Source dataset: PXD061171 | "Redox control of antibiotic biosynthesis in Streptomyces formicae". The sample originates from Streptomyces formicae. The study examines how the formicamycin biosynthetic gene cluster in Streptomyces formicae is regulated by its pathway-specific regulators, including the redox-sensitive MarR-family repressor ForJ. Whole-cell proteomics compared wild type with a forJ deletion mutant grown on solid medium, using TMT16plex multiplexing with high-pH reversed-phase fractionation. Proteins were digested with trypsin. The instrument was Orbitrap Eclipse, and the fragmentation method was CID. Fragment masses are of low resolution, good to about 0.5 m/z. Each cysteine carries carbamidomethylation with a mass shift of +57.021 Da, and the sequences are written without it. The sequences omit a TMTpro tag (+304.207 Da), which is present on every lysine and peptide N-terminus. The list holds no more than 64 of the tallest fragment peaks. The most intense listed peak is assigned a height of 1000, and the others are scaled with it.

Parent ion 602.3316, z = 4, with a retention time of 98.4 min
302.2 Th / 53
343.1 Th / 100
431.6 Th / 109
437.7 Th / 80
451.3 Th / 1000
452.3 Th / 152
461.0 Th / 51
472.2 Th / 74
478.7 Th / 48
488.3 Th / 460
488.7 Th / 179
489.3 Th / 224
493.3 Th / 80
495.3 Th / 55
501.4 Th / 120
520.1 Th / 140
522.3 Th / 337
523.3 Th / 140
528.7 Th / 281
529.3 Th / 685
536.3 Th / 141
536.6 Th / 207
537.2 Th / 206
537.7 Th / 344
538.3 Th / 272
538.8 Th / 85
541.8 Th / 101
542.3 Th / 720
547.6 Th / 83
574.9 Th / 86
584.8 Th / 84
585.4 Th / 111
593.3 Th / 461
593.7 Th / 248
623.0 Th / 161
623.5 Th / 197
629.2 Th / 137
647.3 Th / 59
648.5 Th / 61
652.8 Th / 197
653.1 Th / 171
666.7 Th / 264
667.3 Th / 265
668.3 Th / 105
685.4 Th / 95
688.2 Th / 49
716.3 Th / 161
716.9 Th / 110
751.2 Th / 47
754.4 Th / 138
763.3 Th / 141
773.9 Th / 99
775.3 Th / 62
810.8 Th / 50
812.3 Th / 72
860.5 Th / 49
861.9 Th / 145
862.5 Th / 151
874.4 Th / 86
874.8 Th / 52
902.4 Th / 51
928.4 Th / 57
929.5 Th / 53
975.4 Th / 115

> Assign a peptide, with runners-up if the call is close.
DLDDVLVNFDGITYAK, almost certain

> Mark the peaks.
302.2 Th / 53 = none
343.1 Th / 100 = none
431.6 Th / 109 = none
437.7 Th / 80 = none
451.3 Th / 1000 = y_1
452.3 Th / 152 = y_1 isotope
461.0 Th / 51 = none
472.2 Th / 74 = none
478.7 Th / 48 = y_6^2+
488.3 Th / 460 = b_6^2+
488.7 Th / 179 = none
489.3 Th / 224 = none
493.3 Th / 80 = none
495.3 Th / 55 = none
501.4 Th / 120 = none
520.1 Th / 140 = none
522.3 Th / 337 = y_2
523.3 Th / 140 = y_2 isotope
528.7 Th / 281 = none
529.3 Th / 685 = none
536.3 Th / 141 = y_7^2+
536.6 Th / 207 = none
537.2 Th / 206 = none
537.7 Th / 344 = none
538.3 Th / 272 = none
538.8 Th / 85 = none
541.8 Th / 101 = none
542.3 Th / 720 = none
547.6 Th / 83 = none
574.9 Th / 86 = none
584.8 Th / 84 = none
585.4 Th / 111 = none
593.3 Th / 461 = none
593.7 Th / 248 = none
623.0 Th / 161 = none
623.5 Th / 197 = none
629.2 Th / 137 = none
647.3 Th / 59 = none
648.5 Th / 61 = b_3
652.8 Th / 197 = none
653.1 Th / 171 = none
666.7 Th / 264 = none
667.3 Th / 265 = y_9^2+ or y_3-H2O
668.3 Th / 105 = none
685.4 Th / 95 = y_3
688.2 Th / 49 = none
716.3 Th / 161 = y_10^2+
716.9 Th / 110 = none
751.2 Th / 47 = none
754.4 Th / 138 = b_11^2+
763.3 Th / 141 = b_4
773.9 Th / 99 = none
775.3 Th / 62 = none
810.8 Th / 50 = none
812.3 Th / 72 = none
860.5 Th / 49 = none
861.9 Th / 145 = none
862.5 Th / 151 = b_5
874.4 Th / 86 = none
874.8 Th / 52 = none
902.4 Th / 51 = none
928.4 Th / 57 = none
929.5 Th / 53 = none
975.4 Th / 115 = b_6